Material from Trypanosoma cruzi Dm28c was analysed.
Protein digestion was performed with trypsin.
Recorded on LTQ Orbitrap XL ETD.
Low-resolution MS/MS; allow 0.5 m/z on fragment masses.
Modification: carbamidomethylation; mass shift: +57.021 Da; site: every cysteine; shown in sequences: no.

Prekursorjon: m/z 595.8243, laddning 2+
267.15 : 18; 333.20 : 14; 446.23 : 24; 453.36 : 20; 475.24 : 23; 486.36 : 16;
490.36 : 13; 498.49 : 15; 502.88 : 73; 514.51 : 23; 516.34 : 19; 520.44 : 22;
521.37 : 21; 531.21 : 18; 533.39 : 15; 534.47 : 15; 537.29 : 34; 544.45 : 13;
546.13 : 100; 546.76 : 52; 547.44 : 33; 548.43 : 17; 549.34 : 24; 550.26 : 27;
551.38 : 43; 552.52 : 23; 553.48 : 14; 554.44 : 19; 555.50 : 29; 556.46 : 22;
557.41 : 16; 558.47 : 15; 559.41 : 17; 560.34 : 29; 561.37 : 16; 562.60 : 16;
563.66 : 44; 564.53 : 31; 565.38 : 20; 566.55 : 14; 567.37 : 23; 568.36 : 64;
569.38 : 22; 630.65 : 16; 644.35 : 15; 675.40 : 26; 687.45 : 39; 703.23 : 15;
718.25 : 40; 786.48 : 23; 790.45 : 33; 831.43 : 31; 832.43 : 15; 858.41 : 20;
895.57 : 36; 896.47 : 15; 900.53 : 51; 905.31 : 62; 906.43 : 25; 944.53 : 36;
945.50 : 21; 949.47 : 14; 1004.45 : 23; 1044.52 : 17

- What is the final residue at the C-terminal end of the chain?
  That is lysine (K).

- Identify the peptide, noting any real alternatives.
  VSVDDKTLWK
Chance of being right: 0.99
Other possibilities: none found

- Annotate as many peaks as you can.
  y2 at 333.20, y3 at 446.23, y7++ at 453.36, y8++ at 502.88, b5 at 516.34, y9++ at 546.13, y4 at 547.44, b6 at 644.35, y5 at 675.40, y6 at 790.45, b8 at 858.41, y7 at 905.31, y7 iso1 at 906.43, y8 at 1004.45, b9 at 1044.52

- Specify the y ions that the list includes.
  y2, y3, y4, y5, y6, y7, y8 and y9.

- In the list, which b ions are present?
  b5, b6, b8 and b9.

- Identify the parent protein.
  Tricarboxylate carrier (TCDM_06214, V5BCG0), residues 58 to 67.